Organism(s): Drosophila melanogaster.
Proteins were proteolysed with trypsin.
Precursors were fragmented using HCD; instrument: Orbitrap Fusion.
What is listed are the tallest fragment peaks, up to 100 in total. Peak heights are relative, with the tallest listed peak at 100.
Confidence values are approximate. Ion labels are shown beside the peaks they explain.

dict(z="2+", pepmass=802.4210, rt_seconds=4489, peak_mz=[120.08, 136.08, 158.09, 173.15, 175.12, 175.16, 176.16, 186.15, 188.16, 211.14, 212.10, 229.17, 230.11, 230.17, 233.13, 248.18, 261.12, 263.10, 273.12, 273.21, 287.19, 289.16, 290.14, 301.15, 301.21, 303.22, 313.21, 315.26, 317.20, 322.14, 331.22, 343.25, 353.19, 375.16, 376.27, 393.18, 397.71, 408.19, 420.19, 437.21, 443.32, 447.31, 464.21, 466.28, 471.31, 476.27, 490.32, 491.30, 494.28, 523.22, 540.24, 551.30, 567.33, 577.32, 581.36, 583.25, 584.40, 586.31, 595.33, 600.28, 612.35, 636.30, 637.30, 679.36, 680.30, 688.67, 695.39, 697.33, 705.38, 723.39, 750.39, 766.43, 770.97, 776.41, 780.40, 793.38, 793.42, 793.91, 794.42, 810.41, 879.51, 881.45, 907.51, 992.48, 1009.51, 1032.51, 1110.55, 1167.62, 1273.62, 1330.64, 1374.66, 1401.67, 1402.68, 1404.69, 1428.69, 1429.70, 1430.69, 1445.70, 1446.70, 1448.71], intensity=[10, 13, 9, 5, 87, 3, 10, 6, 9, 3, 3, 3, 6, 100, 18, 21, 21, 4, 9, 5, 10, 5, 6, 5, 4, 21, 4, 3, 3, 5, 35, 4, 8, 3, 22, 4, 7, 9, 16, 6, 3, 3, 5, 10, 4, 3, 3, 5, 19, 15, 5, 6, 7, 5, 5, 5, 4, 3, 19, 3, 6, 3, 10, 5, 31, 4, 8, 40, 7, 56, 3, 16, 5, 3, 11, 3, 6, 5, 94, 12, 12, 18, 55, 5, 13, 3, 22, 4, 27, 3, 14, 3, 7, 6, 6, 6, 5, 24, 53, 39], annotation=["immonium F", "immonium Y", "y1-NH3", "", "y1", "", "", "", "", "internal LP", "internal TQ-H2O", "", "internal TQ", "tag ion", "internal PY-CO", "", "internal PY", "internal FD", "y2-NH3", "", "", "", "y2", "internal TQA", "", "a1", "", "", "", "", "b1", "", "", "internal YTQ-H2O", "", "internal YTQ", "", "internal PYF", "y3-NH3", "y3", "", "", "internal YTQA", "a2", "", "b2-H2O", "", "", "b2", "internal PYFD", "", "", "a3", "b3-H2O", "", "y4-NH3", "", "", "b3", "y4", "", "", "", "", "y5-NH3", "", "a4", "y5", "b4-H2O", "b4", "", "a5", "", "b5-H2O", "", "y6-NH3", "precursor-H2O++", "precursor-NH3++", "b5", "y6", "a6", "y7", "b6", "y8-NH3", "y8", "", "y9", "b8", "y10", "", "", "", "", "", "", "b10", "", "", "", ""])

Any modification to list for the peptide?
Yes, it carries a TMT 6/10/11-plex tag on the N-terminus.

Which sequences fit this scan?
[+229.1629]-TYTQALPYFDR (high, 99%)

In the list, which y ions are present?
y1, y2, y3, y4, y5, y6, y7, y8, y9 and y10.

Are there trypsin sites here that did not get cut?
None were missed.

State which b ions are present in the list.
b1, b2, b3, b4, b5, b6, b8 and b10.